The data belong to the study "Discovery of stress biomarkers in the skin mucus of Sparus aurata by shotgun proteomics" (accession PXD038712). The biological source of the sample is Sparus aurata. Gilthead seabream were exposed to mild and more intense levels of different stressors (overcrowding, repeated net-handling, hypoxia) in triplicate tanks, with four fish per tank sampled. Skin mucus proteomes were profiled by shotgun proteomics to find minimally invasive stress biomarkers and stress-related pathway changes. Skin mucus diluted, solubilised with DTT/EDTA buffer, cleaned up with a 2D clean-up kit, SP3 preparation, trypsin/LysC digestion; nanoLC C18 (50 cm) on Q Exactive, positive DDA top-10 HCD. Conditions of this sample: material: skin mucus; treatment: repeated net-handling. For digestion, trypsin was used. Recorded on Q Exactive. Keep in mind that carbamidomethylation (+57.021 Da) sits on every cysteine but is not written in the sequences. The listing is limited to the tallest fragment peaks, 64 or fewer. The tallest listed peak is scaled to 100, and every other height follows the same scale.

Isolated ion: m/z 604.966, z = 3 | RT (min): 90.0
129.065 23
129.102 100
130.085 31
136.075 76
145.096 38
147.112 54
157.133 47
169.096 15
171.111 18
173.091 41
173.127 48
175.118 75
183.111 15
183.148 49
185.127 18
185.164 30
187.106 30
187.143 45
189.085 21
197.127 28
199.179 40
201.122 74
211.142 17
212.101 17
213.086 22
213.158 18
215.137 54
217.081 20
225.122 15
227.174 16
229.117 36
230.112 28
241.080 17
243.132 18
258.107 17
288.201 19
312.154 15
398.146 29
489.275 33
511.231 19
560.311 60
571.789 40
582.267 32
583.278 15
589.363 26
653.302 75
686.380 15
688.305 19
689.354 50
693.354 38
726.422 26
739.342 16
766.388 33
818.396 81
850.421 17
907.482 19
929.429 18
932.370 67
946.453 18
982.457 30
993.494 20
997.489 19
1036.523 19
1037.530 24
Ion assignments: 175.118 [y1], 288.201 [y2], 489.275 [y4], 560.311 [y5], 689.354 [y6], 818.396 [y7], 946.453 [y8], 398.146 [b3], 511.231 [b4], 582.267 [b5], 653.302 [b6], 766.388 [b7], 929.429 [y8-NH3], 571.789 [y10-H2O^2]
Likeliest peptide: MEHLAAITQEEANSLR [0.99]
PTMs: none | Calculated mass: 1811.8836 Da | Explained intensity: 28% | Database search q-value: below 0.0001 | Protein: Leucine rich repeat and sterile alpha motif containing 1 (LRSAM1, A0A671V291) | Taxon: Sparus aurata